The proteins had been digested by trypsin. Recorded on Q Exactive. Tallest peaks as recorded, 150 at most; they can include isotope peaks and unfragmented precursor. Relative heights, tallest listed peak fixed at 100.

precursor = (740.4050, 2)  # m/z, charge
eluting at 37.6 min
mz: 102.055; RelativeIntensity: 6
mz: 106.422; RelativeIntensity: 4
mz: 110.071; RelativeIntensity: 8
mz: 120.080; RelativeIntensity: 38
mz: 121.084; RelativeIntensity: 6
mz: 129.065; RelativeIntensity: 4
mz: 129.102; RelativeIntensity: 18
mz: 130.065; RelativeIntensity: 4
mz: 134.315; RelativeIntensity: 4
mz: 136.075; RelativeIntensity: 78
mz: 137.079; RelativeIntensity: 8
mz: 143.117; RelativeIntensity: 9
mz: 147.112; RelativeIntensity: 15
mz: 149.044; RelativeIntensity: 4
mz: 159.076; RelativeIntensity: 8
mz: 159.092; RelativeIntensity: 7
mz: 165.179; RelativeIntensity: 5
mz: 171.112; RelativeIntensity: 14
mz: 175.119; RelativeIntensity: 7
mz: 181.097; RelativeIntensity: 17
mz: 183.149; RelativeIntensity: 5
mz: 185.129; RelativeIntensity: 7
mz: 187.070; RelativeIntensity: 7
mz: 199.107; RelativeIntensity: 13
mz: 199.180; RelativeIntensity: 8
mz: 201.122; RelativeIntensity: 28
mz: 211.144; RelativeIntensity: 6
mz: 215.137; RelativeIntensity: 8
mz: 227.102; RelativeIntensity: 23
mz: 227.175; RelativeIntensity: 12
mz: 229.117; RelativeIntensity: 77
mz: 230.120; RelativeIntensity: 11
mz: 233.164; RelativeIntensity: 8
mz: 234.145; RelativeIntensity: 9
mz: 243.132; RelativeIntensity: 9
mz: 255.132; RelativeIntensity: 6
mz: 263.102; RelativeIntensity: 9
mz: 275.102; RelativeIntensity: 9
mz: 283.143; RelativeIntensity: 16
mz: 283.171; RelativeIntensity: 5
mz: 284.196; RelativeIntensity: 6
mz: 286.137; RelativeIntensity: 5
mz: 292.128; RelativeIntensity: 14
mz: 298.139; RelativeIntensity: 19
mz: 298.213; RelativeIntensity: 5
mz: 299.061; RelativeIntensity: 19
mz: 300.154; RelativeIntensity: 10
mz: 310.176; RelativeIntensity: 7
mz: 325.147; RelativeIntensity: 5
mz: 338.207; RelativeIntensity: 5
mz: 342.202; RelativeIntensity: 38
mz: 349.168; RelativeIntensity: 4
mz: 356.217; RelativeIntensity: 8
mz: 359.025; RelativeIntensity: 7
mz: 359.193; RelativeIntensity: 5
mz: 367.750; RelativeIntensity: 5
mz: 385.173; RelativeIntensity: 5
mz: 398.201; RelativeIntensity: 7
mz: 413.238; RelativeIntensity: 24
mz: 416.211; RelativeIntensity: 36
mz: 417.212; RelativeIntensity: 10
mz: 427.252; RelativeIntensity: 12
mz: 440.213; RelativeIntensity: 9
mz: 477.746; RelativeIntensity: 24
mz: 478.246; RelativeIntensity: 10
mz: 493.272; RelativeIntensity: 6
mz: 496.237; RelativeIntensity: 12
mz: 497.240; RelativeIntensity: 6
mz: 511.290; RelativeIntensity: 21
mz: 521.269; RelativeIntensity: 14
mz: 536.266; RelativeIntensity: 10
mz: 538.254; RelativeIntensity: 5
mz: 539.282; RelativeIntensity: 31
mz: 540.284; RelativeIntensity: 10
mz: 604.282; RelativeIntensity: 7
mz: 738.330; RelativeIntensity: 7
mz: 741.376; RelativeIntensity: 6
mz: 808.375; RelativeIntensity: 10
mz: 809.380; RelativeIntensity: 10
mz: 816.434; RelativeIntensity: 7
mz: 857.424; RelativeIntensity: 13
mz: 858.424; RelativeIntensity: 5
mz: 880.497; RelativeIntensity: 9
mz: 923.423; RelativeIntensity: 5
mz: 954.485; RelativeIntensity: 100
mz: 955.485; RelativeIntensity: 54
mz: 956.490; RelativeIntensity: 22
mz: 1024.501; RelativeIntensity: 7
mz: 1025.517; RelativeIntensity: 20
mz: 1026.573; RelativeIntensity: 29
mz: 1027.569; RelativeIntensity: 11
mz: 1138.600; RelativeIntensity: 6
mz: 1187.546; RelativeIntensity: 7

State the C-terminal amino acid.
Lysine [K].

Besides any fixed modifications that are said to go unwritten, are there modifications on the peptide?
No modification to report.

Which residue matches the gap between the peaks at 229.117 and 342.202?
Subtraction gives 113.085, which matches the residue mass of leucine or isoleucine (L/I) (113.084).

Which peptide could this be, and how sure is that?
VEILAPPTGSVPGDK
Certainty: very strong

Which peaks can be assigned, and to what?
147.112 → y1
416.211 → y4
857.424 → y9
954.485 → y10
477.746 → y10²⁺
1025.517 → y11
1138.600 → y12
229.117 → b2
342.202 → b3
129.102 → y1-H2O
398.201 → y4-H2O
201.122 → a2
298.213 → int(ILA)
338.207 → int(EIL-H2O)
356.217 → int(EIL)
427.252 → int(EILA)
440.213 → int(PPTGS)
539.282 → int(PPTGSV)
102.055 → immonium E
230.120 → b2 13C
417.212 → y4 13C
478.246 → y10²⁺ 13C
540.284 → int(PPTGSV) 13C
858.424 → y9 13C
955.485 → y10 13C
956.490 → y10 13C2

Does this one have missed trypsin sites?
None present.